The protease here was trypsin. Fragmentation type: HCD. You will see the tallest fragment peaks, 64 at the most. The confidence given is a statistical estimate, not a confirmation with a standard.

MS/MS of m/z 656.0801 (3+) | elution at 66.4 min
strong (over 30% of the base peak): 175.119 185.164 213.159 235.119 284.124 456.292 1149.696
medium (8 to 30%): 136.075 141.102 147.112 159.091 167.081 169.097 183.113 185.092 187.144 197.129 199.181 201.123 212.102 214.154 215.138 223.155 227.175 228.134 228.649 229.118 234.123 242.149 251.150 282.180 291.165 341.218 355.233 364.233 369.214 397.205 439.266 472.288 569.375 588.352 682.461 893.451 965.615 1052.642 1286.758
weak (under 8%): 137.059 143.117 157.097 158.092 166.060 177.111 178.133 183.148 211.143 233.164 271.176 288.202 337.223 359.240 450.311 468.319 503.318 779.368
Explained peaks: 175.119: y1 +R, 288.202: y2 +L, 359.240: y3 +A, 456.292: y4 +P, 228.649: y4(2+), 569.375: y5 +I, 682.461: y6 +L, 965.615: y9 +PSV, 1052.642: y10 +S, 1149.696: y11 +P, 1286.758: y12 +H, 213.159: b2 +LV, 341.218: b3 +Q, 158.092: y1-17, 271.176: y2-17, 439.266: y4-17, 185.164: a2, 141.102: internal PA-28, 157.097: internal PS-28, 167.081: internal PS-18, 169.097: internal PA, 183.148: internal IP-28, 185.092: internal PS, 199.181: internal LL-28, 211.143: internal IP, 214.154: internal QL-28, 223.155: internal LH-28, 227.175: internal LL, 228.134: internal VQ, 235.119: internal HP, 242.149: internal QL, 251.150: internal LH, 282.180: internal IPA, 355.233: internal QLL, 364.233: internal LLH, 468.319: internal QLLL
Sequence: LVQLLLHPSPSVLIPALR (50%); else LVQLLIHPSPSVLIPALR (50%)
These differ only by I and L, which have the same mass.